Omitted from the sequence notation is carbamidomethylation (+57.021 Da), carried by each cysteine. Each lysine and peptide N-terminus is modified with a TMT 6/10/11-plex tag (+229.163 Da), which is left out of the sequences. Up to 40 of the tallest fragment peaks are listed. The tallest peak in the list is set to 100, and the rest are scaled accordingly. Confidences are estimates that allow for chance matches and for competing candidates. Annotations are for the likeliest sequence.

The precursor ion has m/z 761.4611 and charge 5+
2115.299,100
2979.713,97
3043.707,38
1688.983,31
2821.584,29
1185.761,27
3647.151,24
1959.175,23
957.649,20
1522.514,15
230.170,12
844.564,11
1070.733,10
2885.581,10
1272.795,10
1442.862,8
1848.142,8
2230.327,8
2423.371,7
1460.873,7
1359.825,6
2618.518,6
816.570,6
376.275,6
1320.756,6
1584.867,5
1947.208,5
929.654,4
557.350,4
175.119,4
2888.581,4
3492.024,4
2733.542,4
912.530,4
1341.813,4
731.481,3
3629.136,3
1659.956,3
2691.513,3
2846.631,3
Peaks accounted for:
* 376.275 = y1 +K
* 1848.142 = y10
* 1947.208 = y11 +V
* 2115.299 = y13 +PA
* 2230.327 = y14 +D
* 2618.518 = y18
* 2733.542 = y19 +D
* 2846.631 = y20 +I
* 731.481 = b3 +KGS
* 844.564 = b4 +L
* 957.649 = b5 +L
* 1070.733 = b6 +I
* 1185.761 = b7 +D
* 1272.795 = b8 +S
* 1359.825 = b9 +S
* 1460.873 = b10 +T
* 1688.983 = b12 +ID
* 1341.813 = b9-18
* 1442.862 = b10-18
* 816.570 = a4
* 929.654 = a5
* 230.170 = cleaved tag
Likeliest peptide: KGSLLIDSSTIDPAVSKELAKEVEK (0.99)
Precursor error: +0.3 ppm
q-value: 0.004
Order not fixed by the main ion series: K1-S3, P13-A14, S16-E24

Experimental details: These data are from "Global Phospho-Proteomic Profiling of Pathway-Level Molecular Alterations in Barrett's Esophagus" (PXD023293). Sample origin: Homo sapiens. Sample conditions: material: esophageal biopsy; multiplexed: Barrett's esophagus, paired adjacent normal and non-Barrett's control biopsies. Digestion was done with trypsin. Spectra were acquired on Q Exactive HF-X. The peak lists were processed by MaxQuant, which moves fragments of known charge to their 1+ m/z.